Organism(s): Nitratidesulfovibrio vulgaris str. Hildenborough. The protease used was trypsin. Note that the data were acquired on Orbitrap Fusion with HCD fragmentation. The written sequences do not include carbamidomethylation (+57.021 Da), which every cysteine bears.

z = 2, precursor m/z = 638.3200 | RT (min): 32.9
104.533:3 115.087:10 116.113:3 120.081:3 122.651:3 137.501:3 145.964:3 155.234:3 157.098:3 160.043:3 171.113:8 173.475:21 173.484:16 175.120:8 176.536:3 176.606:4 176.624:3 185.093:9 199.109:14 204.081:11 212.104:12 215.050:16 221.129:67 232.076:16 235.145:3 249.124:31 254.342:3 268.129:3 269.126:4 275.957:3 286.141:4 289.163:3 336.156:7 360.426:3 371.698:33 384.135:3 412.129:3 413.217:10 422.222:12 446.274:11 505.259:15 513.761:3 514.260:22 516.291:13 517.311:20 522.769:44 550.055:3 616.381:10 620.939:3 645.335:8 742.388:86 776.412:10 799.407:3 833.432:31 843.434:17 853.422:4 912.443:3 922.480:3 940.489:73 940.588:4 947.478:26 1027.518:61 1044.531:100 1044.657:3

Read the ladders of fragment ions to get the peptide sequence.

Neutral precursor mass: 1274.625 Da, from m/z 638.3200 at charge 2+.

The y ladder begins at 19.018 (water plus a proton) and is read from the C-terminus:
y1 175.120: +156.102 = R
y2 289.163: +114.043 = N
y4 516.291: +227.128 = possibly A + R, or L/I + N, or Q + V
y5 645.335: +129.044 = E
y6 742.388: +97.053 = P
y7 843.434: +101.046 = T
y8 940.489: +97.055 = P
y9 1027.518: +87.029 = S
Between the last y ion and the whole peptide (MH+): 248.11 = possibly F + T

For the b series, read from the N-terminus and start from a proton (1.007):
b2 249.124: +248.117 = possibly F + T
b3 336.156: +87.032 = S

These steps get as far as {248.117}SPTPE{227.128}NR, leaving the gaps open.

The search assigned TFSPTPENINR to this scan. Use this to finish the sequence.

TF weighs 248.116, for the gap of 248.117.
NI weighs 227.127, for the gap of 227.128.
Calculated mass 1274.626 Da; observed 1274.625 Da.

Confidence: 99%
Ions assigned: y1+ 175.120 | y2+ 289.163 | y4+ 516.291 | y5+ 645.335 | y6+ 742.388 | y6++ 371.698 | y7+ 843.434 | y7++ 422.222 | y8+ 940.489 | y9+ 1027.518 | y9++ 514.260 | b2+ 249.124 | b3+ 336.156 | y7-H2O++ 413.217 | y8-H2O+ 922.480 | y9-H2O++ 505.259 | a2+ 221.129 | int(SP-CO) 157.098 | int(PT-CO) 171.113 | int(SP) 185.093 | int(PT) 199.109 | int(SPT-H2O) 268.129 | int(SPT) 286.141 | immonium F 120.081